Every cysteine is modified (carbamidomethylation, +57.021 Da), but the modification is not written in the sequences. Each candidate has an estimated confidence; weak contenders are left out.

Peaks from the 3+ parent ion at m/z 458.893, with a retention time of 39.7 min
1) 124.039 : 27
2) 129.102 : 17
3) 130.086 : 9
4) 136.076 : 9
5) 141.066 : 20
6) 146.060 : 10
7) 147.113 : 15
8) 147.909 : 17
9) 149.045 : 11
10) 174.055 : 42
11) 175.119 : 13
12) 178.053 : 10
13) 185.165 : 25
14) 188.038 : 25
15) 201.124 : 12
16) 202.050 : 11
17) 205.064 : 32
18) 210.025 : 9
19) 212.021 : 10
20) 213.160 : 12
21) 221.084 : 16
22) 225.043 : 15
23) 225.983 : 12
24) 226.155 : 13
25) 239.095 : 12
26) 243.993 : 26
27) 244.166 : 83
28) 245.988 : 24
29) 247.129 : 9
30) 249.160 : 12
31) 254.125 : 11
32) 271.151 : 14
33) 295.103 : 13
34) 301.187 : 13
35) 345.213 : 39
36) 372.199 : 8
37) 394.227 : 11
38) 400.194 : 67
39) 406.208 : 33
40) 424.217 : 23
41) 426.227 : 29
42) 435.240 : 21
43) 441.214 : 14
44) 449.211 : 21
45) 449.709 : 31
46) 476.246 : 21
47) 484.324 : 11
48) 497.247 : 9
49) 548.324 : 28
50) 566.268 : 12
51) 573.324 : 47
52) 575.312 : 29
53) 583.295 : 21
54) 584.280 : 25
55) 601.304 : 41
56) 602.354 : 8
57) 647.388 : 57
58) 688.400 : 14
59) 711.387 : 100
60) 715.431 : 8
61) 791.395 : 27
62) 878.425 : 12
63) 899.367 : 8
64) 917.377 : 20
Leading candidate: NREPSW[Dioxidation]DITPK, probability 90%
Modified residues: dioxidation on W6
Intensity explained: 31%
Cleavages seen: 9 of 10
Measured neutral mass: 1373.657 Da
Residues whose order the peaks leave open: N1-R2
Matched peaks: [(244.166, "y2"), (400.194, "b3"), (573.324, "y5"), (345.213, "y3"), (791.395, "y6"), (584.280, "b5"), (917.377, "b7"), (129.102, "y1-18"), (147.113, "y1"), (271.151, "b2"), (226.155, "y2-18"), (566.268, "b5-18"), (878.425, "y7"), (254.125, "b2-17"), (130.086, "y1-17"), (497.247, "b4"), (372.199, "a3"), (899.367, "b7-18")]

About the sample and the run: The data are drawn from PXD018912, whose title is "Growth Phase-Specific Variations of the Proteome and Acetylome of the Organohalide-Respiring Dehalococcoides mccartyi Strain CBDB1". Sampled organism(s): Dehalococcoides mccartyi CBDB1. Conditions of this sample: strain: CBDB1; material: cells; medium: carbonate-buffered synthetic medium with acetate, hydrogen and 1,2,3-trichlorobenzene. Digested with trypsin.